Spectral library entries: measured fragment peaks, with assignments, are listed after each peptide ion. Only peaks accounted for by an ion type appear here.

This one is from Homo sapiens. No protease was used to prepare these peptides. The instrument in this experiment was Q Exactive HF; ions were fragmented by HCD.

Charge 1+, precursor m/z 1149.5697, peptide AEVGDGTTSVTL
mass = 173.092; y = 24; id = a2,
mass = 201.087; y = 99; id = b2,
mass = 233.150; y = 35; id = y2,
mass = 270.145; y = 38; id = int TSV-H2O,
mass = 272.125; y = 65; id = int VGD,
mass = 288.155; y = 27; id = int TSV,
mass = 300.156; y = 45; id = b3,
mass = 329.146; y = 49; id = int VGDG,
mass = 331.125; y = 23; id = int GDGT,
mass = 389.202; y = 31; id = int TTSV,
mass = 472.205; y = 59; id = b5,
mass = 511.214; y = 25; id = b6-H2O,
mass = 529.225; y = 39; id = b6,
mass = 602.282; y = 27; id = a7,
mass = 612.263; y = 100; id = b7-H2O,
mass = 630.275; y = 49; id = b7,
mass = 713.310; y = 93; id = b8-H2O,
mass = 731.324; y = 32; id = b8,
mass = 800.340; y = 95; id = b9-H2O,
mass = 818.353; y = 40; id = b9,
mass = 899.411; y = 47; id = b10-H2O
Estimated confidence: 0.99

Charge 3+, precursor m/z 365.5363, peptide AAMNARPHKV
mass = 84.081; y = 30; id = immonium K-NH3,
mass = 87.056; y = 6; id = immonium N,
mass = 104.053; y = 53; id = immonium M,
mass = 110.072; y = 5; id = immonium H,
mass = 115.087; y = 100; id = a2,
mass = 118.087; y = 4; id = y1,
mass = 143.082; y = 46; id = b2,
mass = 175.090; y = 20; id = int AM-CO,
mass = 203.085; y = 7; id = int AM,
mass = 229.155; y = 6; id = y2-NH3,
mass = 235.119; y = 5; id = int PH,
mass = 246.091; y = 6; id = int MN,
mass = 246.182; y = 24; id = y2,
mass = 317.128; y = 3; id = int AMN,
mass = 363.214; y = 3; id = int PHK,
mass = 402.727; y = 5; id = y7-NH3++,
mass = 411.241; y = 21; id = y7++,
mass = 468.252; y = 6; id = y8-NH3++,
mass = 473.229; y = 6; id = int MNAR,
mass = 476.762; y = 49; id = y8++,
mass = 480.295; y = 4; id = y4,
mass = 512.280; y = 32; id = y9++,
mass = 636.396; y = 3; id = y5,
mass = 707.433; y = 5; id = y6,
mass = 821.476; y = 14; id = y7
Estimated confidence: 0.99

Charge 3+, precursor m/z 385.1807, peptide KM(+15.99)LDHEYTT
mass = 84.045; y = 25; id = immonium E-H2O,
mass = 84.081; y = 100; id = immonium K-NH3,
mass = 86.097; y = 66; id = immonium L/I,
mass = 88.040; y = 9; id = immonium D,
mass = 101.108; y = 4; id = a1,
mass = 102.056; y = 50; id = y1-H2O,
mass = 110.072; y = 23; id = immonium H,
mass = 120.066; y = 62; id = y1,
mass = 136.076; y = 35; id = immonium Y,
mass = 195.113; y = 4; id = b3++,
mass = 203.103; y = 6; id = y2-H2O,
mass = 312.645; y = 4; id = b5-NH3++,
mass = 321.158; y = 15; id = b5++,
mass = 641.309; y = 9; id = b5,
mass = 770.347; y = 5; id = b6
Estimated confidence: 0.90